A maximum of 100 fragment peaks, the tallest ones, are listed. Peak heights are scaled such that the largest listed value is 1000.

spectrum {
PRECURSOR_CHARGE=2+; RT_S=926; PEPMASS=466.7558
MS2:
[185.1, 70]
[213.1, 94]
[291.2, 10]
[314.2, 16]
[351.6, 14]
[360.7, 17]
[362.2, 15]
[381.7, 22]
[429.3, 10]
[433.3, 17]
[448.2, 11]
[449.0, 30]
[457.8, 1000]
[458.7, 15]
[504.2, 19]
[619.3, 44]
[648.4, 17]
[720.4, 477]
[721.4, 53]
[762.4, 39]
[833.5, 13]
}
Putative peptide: VLTDAAASGK
Match confidence: almost certain
Chemical formula: C39H69N11O15; Precursor error: -0.4 ppm; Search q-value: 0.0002; Measured neutral mass: 931.497 Da; Order not fixed by the main ion series: V1-L2, S8-K10
Marked peaks: 291.2 is y3 +SGK; 362.2 is y4 +A; 619.3 is y7 +DAA; 720.4 is y8 +T; 213.1 is b2 +VL; 314.2 is b3 +T; 429.3 is b4 +D; 185.1 is a2; 457.8 is p-H2O(2+); 721.4 is y8+i

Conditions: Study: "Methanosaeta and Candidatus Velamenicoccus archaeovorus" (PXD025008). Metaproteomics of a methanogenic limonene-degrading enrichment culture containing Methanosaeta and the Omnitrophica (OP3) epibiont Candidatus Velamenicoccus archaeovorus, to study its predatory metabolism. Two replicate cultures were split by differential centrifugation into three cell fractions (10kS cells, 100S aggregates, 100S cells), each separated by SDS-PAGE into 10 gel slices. The sample: run type: fraction series; organism: Methanosaeta and Candidatus Velamenicoccus archaeovorus (enrichment culture); material: cells; medium: methanogenic medium with limonene as carbon source; extract: 10 000 S pellet (10kS cells); fraction: gel slice 01. Enzyme used for proteolysis: trypsin. Instrument and fragmentation method: LTQ Orbitrap Velos, CID. The fragment scans are low resolution (about ±0.5 m/z).